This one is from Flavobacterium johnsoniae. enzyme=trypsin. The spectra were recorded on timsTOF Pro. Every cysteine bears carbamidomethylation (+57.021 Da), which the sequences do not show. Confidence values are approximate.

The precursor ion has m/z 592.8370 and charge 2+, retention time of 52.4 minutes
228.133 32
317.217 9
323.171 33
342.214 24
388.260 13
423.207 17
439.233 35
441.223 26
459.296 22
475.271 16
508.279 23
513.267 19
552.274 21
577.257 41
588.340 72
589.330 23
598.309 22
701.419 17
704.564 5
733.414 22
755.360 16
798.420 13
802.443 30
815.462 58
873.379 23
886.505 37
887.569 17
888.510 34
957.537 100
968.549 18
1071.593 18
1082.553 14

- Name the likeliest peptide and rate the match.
  LNAANLEAAVAK
Probability correct: 99%
Also possible: none in contention

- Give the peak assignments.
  [(228.133, "b2"), (317.217, "y3"), (342.214, "y7-H2O++"), (388.260, "y4"), (459.296, "y5"), (588.340, "y6"), (701.419, "y7"), (798.420, "y8-NH3"), (815.462, "y8"), (886.505, "y9"), (957.537, "y10"), (1071.593, "y11")]

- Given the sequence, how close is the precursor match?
  The error is +2.8 ppm relative to the theoretical m/z of 592.8353.

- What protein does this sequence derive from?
  RagB/SusD domain protein (Fjoh_0404, A5FMX2), residues 462 to 473.